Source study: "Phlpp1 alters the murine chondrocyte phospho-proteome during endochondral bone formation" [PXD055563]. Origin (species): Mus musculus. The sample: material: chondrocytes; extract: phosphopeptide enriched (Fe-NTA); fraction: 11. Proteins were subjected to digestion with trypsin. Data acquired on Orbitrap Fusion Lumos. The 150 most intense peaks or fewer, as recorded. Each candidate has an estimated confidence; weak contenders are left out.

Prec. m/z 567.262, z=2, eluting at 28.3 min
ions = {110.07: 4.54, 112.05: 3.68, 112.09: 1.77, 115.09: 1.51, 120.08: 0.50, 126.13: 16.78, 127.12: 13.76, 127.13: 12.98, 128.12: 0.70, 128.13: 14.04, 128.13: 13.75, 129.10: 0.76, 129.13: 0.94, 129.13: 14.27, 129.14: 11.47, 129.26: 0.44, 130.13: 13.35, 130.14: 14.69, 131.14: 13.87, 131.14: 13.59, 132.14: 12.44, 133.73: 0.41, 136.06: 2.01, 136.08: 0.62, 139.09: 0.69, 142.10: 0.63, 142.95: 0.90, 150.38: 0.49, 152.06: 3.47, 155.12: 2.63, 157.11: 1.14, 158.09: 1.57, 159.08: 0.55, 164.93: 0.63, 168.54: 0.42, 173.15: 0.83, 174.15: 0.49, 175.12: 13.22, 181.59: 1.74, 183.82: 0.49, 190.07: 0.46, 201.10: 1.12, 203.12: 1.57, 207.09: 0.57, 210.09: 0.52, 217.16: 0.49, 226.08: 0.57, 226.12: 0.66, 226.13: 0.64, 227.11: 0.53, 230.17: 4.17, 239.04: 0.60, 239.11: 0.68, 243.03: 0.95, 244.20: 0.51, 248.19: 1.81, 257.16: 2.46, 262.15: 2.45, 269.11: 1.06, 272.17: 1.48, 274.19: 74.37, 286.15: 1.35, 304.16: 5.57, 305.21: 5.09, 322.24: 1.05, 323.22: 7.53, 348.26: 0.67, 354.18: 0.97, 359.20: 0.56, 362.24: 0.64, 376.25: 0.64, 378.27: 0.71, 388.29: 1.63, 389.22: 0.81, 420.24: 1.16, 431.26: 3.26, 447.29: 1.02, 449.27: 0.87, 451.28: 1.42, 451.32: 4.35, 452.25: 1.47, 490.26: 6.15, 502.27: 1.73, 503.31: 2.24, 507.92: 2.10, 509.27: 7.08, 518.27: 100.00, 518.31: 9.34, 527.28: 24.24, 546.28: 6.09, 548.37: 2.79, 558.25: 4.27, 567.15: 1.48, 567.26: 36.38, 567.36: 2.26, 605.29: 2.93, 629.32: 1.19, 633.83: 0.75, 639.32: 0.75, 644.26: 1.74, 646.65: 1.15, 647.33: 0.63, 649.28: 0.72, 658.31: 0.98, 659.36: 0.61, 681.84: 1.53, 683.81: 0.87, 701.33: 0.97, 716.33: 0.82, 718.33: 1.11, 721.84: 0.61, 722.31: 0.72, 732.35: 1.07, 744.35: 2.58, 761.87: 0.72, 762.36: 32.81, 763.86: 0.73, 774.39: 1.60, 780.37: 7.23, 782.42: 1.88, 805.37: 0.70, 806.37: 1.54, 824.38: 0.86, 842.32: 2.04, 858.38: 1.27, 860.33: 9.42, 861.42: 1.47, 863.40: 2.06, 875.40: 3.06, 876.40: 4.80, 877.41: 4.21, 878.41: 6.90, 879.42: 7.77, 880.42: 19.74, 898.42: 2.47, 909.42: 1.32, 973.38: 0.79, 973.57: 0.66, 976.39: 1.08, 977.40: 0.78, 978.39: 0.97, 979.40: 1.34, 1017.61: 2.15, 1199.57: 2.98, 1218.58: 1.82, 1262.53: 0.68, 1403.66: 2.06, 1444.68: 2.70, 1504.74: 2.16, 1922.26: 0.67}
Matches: {"(tmtpro)-GS(ph)DTDVR": 0.99}
Chemical formula: C36[13C]7H74N11[15N]2O20P; Explained intensity: 66%; Cleavages seen: 6 of 6; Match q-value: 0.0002; Protein match: Rho-associated protein kinase 2 (Rock2, P70336); Organism: Mus musculus; Precursor neutral mass: 1132.509 Da; Residues whose order the peaks leave open: none
Ion assignments: 112.09: imm(R-NH3) | 126.13: reporter ion | 127.12: reporter ion | 127.13: reporter ion | 128.12: reporter ion | 128.13: reporter ion | 128.13: reporter ion | 129.13: reporter ion | 129.13: reporter ion | 129.14: reporter ion | 130.13: reporter ion | 130.14: reporter ion | 131.14: reporter ion | 131.14: reporter ion | 132.14: reporter ion | 157.11: y(1)-H2O | 158.09: y(1)-NH3 | 175.12: y(1) | 257.16: y(2)-NH3 | 274.19: y(2) | 305.21: whole tag | 362.24: b(1) | 389.22: y(3) | 431.26: b(2)-H3PO4 | 490.26: y(4) | 518.27: prec-H3PO4^2 | 546.28: b(3)-H3PO4 | 558.25: prec-H2O^2 | 567.26: prec^2 | 605.29: y(5) | 644.26: b(3) | 647.33: b(4)-H3PO4 | 762.36: b(5)-H3PO4 | 842.32: b(5)-H2O | 860.33: b(5) | 861.42: b(6)-H3PO4